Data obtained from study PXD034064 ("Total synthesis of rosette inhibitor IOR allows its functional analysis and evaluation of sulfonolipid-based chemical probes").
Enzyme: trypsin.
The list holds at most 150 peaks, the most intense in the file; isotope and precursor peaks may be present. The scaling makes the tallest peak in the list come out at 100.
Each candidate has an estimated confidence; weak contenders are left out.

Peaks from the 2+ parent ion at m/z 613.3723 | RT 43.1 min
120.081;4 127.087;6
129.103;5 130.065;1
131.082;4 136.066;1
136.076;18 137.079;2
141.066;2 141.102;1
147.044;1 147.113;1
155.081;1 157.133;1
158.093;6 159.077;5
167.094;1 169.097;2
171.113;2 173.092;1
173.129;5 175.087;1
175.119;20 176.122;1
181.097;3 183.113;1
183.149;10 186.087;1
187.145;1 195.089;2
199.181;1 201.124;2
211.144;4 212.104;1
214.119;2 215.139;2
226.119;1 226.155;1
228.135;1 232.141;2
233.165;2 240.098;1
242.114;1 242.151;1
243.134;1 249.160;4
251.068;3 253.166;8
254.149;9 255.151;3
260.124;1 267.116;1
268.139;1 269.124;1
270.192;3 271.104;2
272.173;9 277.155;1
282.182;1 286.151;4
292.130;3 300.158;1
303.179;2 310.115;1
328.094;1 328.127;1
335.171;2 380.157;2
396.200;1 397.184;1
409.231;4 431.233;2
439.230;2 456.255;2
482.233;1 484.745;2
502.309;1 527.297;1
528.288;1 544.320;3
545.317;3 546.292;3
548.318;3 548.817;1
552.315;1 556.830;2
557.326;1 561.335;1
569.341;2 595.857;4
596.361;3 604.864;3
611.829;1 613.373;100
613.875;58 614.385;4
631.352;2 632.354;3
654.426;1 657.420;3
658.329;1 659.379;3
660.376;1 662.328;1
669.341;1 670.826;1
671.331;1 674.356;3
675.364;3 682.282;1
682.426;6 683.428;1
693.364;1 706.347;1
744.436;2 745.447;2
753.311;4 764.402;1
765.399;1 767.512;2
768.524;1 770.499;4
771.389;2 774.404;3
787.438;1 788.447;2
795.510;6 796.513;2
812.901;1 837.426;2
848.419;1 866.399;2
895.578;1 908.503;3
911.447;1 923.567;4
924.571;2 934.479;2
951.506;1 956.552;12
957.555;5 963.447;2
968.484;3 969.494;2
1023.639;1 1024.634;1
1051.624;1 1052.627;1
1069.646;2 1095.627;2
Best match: LRGELLLQQR
Estimated confidence: firm, 99%
Alternative assignments: nothing close
Mods: none
Calculated mass: 1224.7303 Da
Mass error: -0.2 ppm
Matched intensity: 51%
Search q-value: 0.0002
Source protein: Signal recognition particle subunit SRP72 (PTSG_00912, F2TXU8)
Protein positions: 442-451
Species: Salpingoeca rosetta
Observed mass: 1224.730 Da
Residues the ladder does not order: G3-E4
Annotation: 175.119 (y1+), 303.179 (y2+), 431.233 (y3+), 544.320 (y4+), 956.552 (y8+), 556.830 (y9++), 270.192 (b2+), 456.255 (b4+), 569.341 (b5+), 682.426 (b6+), 795.510 (b7+), 923.567 (b8+), 1051.624 (b9+), 158.093 (y1-NH3+), 286.151 (y2-NH3+), 527.297 (y4-NH3+), 1095.627 (y9-NH3+), 548.318 (y9-NH3++), 253.166 (b2-NH3+), 439.230 (b4-NH3+), 552.315 (b5-NH3+), 654.426 (a6+), 767.512 (a7+), 895.578 (a8+), 604.864 (prec-NH3++), 613.373 (prec++), 300.158 (internal-GEL), 176.122 (y1+ isotope), 548.817 (y9-NH3++ isotope), 557.326 (y9++ isotope), 613.875 (prec++ isotope), 683.428 (b6+ isotope), 796.513 (b7+ isotope), 924.571 (b8+ isotope), 957.555 (y8+ isotope), 1052.627 (b9+ isotope)